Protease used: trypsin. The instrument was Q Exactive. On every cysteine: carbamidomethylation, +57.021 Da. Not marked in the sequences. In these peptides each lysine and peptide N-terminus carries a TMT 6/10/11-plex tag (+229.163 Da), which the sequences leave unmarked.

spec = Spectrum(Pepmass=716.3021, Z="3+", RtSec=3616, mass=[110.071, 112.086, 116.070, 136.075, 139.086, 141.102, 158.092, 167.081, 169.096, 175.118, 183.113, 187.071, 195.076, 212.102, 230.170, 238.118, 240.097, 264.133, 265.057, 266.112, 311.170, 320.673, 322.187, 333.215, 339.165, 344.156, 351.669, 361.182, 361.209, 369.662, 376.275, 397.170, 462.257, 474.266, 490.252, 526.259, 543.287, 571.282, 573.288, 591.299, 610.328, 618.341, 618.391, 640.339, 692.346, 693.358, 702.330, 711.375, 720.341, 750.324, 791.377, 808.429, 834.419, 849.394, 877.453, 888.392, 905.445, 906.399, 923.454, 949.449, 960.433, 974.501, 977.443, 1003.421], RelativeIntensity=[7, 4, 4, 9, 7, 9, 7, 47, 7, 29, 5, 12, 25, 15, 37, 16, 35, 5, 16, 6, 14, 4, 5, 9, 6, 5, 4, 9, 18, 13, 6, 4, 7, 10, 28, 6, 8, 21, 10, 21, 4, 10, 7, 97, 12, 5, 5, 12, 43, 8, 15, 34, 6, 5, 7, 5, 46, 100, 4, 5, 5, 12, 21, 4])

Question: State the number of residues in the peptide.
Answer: A total of 17 residues.

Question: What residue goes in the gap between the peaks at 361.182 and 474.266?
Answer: With a residue mass of 113.084, leucine or isoleucine (L/I) matches the gap of 113.084.

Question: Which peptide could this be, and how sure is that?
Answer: METEADAPS[Phospho]PAPS[Phospho]LGER, probability 99%

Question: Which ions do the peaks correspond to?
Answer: 112.086 -> immonium R-NH3, 141.102 -> internal AP-CO, 158.092 -> y1-NH3, 169.096 -> internal AP, 175.118 -> y1, 187.071 -> internal AD, 230.170 -> intact tag, 265.057 -> internal PS[Phospho], 320.673 -> y6-H3PO4(2+), 333.215 -> a1, 344.156 -> y3-NH3, 361.182 -> y3, 361.209 -> b1, 369.662 -> y6(2+), 462.257 -> a2, 474.266 -> y4, 490.252 -> b2, 543.287 -> y5-H3PO4, 573.288 -> b3-H2O, 591.299 -> b3, 640.339 -> y6-H3PO4, 692.346 -> a4, 702.330 -> b4-H2O, 711.375 -> y7-H3PO4, 720.341 -> b4, 791.377 -> b5, 808.429 -> y8-H3PO4, 888.392 -> b6-H2O, 906.399 -> b6, 949.449 -> a7, 977.443 -> b7

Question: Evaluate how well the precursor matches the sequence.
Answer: Error in ppm: -2.3 (calculated m/z 716.3037).

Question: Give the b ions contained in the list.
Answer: b1, b2, b3, b4, b5, b6 and b7.

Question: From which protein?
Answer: Chromodomain-helicase-DNA-binding protein 3 (CHD3, Q12873), residues 1593 to 1609.

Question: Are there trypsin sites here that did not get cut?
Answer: None were missed.